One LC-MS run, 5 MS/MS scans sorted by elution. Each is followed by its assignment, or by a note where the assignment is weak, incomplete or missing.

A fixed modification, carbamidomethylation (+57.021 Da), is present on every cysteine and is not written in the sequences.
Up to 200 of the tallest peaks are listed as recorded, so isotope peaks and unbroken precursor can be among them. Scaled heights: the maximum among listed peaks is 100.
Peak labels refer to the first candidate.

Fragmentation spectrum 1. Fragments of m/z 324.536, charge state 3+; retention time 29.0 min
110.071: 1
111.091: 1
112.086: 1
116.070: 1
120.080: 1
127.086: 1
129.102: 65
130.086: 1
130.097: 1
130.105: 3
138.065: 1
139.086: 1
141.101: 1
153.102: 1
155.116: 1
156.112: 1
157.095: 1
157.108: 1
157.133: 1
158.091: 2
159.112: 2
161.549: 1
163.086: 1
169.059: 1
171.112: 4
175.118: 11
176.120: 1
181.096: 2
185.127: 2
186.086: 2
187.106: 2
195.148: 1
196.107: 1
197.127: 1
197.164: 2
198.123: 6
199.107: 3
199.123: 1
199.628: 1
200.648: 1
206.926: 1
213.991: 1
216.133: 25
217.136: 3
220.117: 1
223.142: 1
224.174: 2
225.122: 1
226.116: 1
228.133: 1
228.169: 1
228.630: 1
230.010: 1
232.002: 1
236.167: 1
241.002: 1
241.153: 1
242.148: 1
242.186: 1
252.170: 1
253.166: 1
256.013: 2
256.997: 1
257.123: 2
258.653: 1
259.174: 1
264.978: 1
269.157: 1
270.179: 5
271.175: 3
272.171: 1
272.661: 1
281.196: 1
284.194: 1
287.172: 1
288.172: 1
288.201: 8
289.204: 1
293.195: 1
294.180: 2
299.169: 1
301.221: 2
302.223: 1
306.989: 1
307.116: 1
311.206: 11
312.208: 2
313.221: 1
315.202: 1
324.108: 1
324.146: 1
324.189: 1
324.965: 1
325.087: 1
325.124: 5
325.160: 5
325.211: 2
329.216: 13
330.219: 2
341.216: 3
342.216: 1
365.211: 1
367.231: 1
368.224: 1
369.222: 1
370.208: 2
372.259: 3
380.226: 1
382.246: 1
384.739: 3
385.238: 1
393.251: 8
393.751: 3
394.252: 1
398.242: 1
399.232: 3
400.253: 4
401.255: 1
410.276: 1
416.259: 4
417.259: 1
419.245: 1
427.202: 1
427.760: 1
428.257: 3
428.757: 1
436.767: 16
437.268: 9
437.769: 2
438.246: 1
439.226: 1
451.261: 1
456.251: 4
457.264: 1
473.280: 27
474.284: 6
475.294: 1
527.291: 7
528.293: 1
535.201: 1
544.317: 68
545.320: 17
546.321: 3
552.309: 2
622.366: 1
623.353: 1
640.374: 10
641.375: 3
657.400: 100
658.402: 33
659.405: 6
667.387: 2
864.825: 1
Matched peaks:
immonium R-NH3 112.086
y_1-H2O 157.108
LA-CO internal 157.133
y_1-NH3 158.091
a_2 159.112
y_1 175.118
y_1 13C 176.120
LA internal 185.127
GQ internal 186.086
b_2 187.106
SK-H2O internal 198.123
SK internal 216.133
SK internal 13C 217.136
y_4-NH3^2+ 228.630
QL internal 242.148
KL internal 242.186
AGQ internal 257.123
y_2-NH3 271.175
y_5^2+ 272.661
y_2 288.201
y_2 13C 289.204
GQL internal 299.169
SKL-H2O internal 311.206
SKL-H2O internal 13C 312.208
KLA internal 313.221
b_3 315.202
SKL internal 329.216
SKL internal 13C 330.219
LAGQ internal 370.208
y_7-NH3^2+ 384.739
y_7-NH3^2+ 13C 385.238
y_7^2+ 393.251
y_7^2+ 13C 393.751
y_7^2+ 13C2 394.252
y_3-NH3 399.232
SKLA internal 400.253
SKLA internal 13C 401.255
b_4-H2O 410.276
y_3 416.259
y_3 13C 417.259
y_8-H2O^2+ 427.760
y_8-NH3^2+ 428.257
y_8-NH3^2+ 13C 428.757
y_8^2+ 436.767
y_8^2+ 13C 437.268
y_8^2+ 13C2 437.769
y_4-NH3 456.251
y_4 473.280
y_4 13C 474.284
y_5-NH3 527.291
y_5-NH3 13C 528.293
y_5 544.317
y_5 13C 545.320
y_5 13C2 546.321
y_6-NH3 640.374
y_6-NH3 13C 641.375
y_6 657.400
y_6 13C 658.402
y_6 13C2 659.405
Match: VSKLAGQLR (confidence 0.99)
Elemental formula: C42H78N14O12
Calculated mass: 970.5924 Da
Observed mass: 970.586 Da

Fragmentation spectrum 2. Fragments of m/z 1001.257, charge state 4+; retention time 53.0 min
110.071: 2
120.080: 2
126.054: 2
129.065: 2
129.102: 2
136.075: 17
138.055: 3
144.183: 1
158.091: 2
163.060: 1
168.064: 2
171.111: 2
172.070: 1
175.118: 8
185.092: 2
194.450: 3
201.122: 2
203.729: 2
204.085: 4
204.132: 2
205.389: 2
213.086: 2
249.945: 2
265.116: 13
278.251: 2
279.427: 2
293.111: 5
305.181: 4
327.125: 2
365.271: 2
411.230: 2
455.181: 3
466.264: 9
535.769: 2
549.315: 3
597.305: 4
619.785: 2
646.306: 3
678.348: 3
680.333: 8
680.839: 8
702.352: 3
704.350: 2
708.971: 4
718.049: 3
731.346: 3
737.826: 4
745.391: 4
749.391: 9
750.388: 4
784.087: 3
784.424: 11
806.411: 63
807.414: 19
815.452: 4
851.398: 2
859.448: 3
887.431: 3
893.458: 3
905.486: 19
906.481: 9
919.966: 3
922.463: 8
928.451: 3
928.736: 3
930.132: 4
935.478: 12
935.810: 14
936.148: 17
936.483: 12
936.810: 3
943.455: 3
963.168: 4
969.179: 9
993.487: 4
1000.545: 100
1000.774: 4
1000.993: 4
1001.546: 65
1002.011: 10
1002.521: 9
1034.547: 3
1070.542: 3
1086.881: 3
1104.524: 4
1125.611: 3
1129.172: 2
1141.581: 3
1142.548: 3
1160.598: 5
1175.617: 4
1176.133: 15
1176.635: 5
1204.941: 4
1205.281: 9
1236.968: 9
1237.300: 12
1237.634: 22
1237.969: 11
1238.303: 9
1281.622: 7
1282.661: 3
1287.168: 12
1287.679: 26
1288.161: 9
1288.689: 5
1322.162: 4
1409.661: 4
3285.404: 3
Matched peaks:
immonium F 120.080
immonium Y 136.075
y_1-NH3 158.091
y_1 175.118
a_2 265.116
b_2 293.111
PDN internal 327.125
y_4 549.315
y_5 678.348
y_12^2+ 680.333
y_12^2+ 13C 680.839
y_18^3+ 731.346
y_6 749.391
y_6 13C 750.388
y_7 806.411
y_7 13C 807.414
y_8 905.486
y_8 13C 906.481
y_33^3+ 1236.968
y_33^3+ 13C 1237.300
y_33^3+ 13C2 1237.634
y_33^3+ 13C3 1237.969
Match: YEPPLGDIKVSKLAGQLRMEWETPDNQVGAEVQFR isolated at M+1 (confidence 0.80); alternatively YEPPLGDIKVSKLAGQ[Deamidated]LRMEWETPDNQVGAEVQFR (confidence 0.10)
Observed mass: 4000.999 Da (M+1 peak)

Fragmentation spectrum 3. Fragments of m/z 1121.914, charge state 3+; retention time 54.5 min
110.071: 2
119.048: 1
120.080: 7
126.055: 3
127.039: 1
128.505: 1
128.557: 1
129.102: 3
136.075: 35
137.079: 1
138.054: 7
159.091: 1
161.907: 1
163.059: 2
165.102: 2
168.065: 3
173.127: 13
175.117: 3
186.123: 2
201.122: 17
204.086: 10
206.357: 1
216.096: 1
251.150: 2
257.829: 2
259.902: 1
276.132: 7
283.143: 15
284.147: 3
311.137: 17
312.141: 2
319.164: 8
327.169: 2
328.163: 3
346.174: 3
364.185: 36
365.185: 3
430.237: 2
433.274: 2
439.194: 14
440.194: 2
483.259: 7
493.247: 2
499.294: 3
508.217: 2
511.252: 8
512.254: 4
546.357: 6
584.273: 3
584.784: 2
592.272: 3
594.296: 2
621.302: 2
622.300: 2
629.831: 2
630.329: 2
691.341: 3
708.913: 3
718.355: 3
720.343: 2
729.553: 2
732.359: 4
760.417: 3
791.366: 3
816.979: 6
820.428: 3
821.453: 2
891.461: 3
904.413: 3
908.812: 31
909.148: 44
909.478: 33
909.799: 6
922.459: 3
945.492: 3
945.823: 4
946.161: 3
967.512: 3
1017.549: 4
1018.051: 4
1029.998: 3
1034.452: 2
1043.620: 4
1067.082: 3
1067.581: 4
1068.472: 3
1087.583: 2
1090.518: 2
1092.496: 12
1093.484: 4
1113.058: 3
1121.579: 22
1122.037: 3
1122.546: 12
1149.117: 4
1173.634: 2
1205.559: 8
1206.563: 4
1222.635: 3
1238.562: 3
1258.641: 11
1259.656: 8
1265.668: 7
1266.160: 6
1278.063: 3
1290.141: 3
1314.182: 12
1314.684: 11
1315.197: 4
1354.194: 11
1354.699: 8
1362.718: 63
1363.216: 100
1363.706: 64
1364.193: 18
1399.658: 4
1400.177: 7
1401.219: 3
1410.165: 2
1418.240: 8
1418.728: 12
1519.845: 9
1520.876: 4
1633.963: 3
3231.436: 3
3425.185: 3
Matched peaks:
immonium H 110.071
immonium F 120.080
y_1-H2O 129.102
immonium Y 136.075
immonium Y 13C 137.079
a_2 173.127
GK internal 186.123
b_2 201.122
HI internal 251.150
FQ internal 276.132
YF-CO internal 283.143
YF-CO internal 13C 284.147
YF internal 311.137
YF internal 13C 312.141
b_3-H2O 346.174
b_3 364.185
b_3 13C 365.185
y_4 433.274
YFQ internal 439.194
YFQ internal 13C 440.194
a_4 483.259
b_4-H2O 493.247
b_4 511.252
b_4 13C 512.254
y_5 546.357
PPSFY internal 592.272
b_5-H2O 621.302
b_5-H2O 13C 622.300
PPSFYV internal 691.341
b_6-H2O 718.355
y_16^2+ 816.979
y_20^2+ 1017.549
y_20^2+ 13C 1018.051
y_11 1043.620
y_21^2+ 1067.082
y_21^2+ 13C 1067.581
precursor^3+ 1121.579
y_24^2+ 1265.668
y_24^2+ 13C 1266.160
y_25^2+ 1314.182
y_25^2+ 13C 1314.684
y_26-NH3^2+ 1354.194
y_26-NH3^2+ 13C 1354.699
y_26^2+ 1362.718
y_26^2+ 13C 1363.216
y_26^2+ 13C2 1363.706
b_12-NH3 1399.658
b_26-H2O^2+ 1400.177
y_27-NH3^2+ 1418.240
y_15 1519.845
Match: SIYFQPPSFYVSAQDLPHIENGGVAVLTGKK isolated at M+1 (confidence 0.90)
Elemental formula: C156H236N38O45
Calculated mass: 3361.7347 Da
Observed mass: 3362.720 Da (M+1 peak)

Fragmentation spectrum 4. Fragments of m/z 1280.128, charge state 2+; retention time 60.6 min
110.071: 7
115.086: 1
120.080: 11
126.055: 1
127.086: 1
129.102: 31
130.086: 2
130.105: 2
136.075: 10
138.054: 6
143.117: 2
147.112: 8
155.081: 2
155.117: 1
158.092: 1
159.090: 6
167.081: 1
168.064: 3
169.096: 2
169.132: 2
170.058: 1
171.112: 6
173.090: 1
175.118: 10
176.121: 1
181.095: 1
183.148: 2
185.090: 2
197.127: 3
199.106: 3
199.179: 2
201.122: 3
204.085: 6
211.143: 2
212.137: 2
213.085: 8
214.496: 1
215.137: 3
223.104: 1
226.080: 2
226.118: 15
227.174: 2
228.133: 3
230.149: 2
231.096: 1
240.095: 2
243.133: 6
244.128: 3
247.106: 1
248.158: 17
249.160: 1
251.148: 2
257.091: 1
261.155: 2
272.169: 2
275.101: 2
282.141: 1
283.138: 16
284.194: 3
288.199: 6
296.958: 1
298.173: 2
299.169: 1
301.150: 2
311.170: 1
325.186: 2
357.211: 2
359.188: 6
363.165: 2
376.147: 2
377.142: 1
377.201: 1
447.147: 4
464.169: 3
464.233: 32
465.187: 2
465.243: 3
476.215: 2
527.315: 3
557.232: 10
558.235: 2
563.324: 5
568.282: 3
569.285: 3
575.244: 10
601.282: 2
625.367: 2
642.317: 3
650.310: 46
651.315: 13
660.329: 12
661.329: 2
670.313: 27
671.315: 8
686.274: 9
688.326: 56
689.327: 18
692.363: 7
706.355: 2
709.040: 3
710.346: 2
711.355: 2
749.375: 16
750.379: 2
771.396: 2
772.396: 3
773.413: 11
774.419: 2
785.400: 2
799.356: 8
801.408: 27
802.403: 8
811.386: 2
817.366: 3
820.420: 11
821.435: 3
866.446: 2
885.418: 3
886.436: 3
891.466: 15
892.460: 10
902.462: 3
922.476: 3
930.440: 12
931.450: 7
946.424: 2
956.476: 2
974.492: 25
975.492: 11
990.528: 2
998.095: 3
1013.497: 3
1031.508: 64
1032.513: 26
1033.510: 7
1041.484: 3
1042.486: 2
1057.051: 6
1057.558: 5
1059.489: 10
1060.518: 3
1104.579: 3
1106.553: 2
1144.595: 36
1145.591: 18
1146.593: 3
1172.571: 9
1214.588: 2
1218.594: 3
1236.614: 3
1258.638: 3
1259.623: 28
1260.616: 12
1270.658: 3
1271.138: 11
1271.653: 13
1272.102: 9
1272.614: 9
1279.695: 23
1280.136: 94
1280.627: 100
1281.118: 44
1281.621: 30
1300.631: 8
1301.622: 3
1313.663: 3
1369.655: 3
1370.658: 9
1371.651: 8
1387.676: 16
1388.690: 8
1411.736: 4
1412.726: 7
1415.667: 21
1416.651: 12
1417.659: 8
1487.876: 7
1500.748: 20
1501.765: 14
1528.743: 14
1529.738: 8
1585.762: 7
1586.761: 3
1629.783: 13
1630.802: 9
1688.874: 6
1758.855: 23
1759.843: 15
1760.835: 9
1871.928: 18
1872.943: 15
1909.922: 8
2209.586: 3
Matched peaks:
GP-CO internal 127.086
y_1-H2O 129.102
y_1-NH3 130.086
y_1-H2O 13C 130.105
immonium Y 136.075
LG-CO internal 143.117
y_1 147.112
GP internal 155.081
immonium W 159.090
LG internal 171.112
II-CO internal 199.179
ET-H2O internal 213.085
IE-CO internal 215.137
PQ internal 226.118
II internal 227.174
QV internal 228.133
y_2-H2O 230.149
ET internal 231.096
IE internal 243.133
DK internal 244.128
a_2 247.106
y_2 248.158
y_2 13C 249.160
b_2-H2O 257.091
b_2 275.101
GPQ internal 283.138
GDK internal 301.150
PQV internal 325.186
DKI internal 357.211
y_3-H2O 359.188
y_3 377.201
b_4 447.147
y_4 464.233
b_5-H2O 557.232
b_5-H2O 13C 558.235
b_5 575.244
y_5 650.310
y_5 13C 651.315
a_6 660.329
a_6 13C 661.329
b_6-H2O 670.313
b_6-H2O 13C 671.315
b_6 688.326
b_6 13C 689.327
y_6 749.375
y_6 13C 750.379
a_7 773.413
a_7 13C 774.419
b_7 801.408
b_8 930.440
b_8 13C 931.450
y_8-H2O 956.476
y_8 974.492
y_8 13C 975.492
y_9-H2O 1013.497
y_9 1031.508
y_9 13C 1032.513
y_9 13C2 1033.510
b_9-H2O 1041.484
b_9-H2O 13C 1042.486
y_18^2+ 1057.051
y_18^2+ 13C 1057.558
b_9 1059.489
y_10 1144.595
y_10 13C 1145.591
y_10 13C2 1146.593
b_10 1172.571
y_11 1259.623
y_11 13C 1260.616
b_11 1300.631
y_12-H2O 1369.655
y_12-NH3 1370.658
y_12-NH3 13C 1371.651
y_12 1387.676
y_12 13C 1388.690
b_12 1415.667
y_13 1500.748
b_13 1528.743
b_13 13C 1529.738
b_14 1585.762
b_14 13C 1586.761
y_14 1629.783
y_15 1758.855
y_16 1871.928
y_16 13C 1872.943
b_17 1909.922
Match: [Gln->pyro-Glu]-QYGDKIIEELQDLGPQVWSETK (confidence 0.99)
Elemental formula: C115H175N27O39
Calculated mass: 2558.2540 Da
Observed mass: 2558.241 Da

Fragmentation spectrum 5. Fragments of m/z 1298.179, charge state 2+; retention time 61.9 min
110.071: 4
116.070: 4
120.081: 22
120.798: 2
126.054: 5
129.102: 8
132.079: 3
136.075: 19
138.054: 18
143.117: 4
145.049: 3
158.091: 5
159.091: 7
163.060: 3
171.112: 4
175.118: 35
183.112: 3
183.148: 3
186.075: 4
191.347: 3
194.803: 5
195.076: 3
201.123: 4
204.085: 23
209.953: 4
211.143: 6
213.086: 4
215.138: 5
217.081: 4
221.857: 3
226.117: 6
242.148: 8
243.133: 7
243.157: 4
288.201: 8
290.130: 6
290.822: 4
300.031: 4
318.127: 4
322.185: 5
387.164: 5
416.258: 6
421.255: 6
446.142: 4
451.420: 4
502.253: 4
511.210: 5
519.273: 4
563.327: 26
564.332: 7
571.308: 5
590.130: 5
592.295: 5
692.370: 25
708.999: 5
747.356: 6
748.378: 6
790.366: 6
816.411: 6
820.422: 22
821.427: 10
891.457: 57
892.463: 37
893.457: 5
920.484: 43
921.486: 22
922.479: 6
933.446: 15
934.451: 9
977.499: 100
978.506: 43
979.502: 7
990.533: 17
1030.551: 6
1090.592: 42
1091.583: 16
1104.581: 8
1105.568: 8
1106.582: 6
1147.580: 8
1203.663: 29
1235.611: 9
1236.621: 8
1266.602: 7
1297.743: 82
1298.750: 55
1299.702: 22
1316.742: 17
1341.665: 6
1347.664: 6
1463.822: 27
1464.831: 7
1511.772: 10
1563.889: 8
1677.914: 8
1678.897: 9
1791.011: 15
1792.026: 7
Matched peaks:
immonium F 120.081
GI-CO internal 143.117
y_1-NH3 158.091
immonium W 159.091
GI internal 171.112
y_1 175.118
SI-H2O internal 183.112
SI internal 201.123
SE internal 217.081
a_2 290.130
b_2 318.127
y_2 322.185
y_3 421.255
y_8 920.484
y_8 13C 921.486
y_9 977.499
y_9 13C 978.506
y_9 13C2 979.502
y_10 1090.592
y_11 1203.663
y_12 1316.742
y_13 1463.822
y_13 13C 1464.831
y_15 1677.914
y_16 1791.011
y_16 13C 1792.026
Match: WMSETGIIDVFLLLGPSISDVFR (confidence 0.99)
Elemental formula: C121H187N27O34S
Calculated mass: 2594.3454 Da
Observed mass: 2594.343 Da

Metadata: The specimen is from Homo sapiens. Peptides were produced with trypsin as the protease. These are HCD spectra.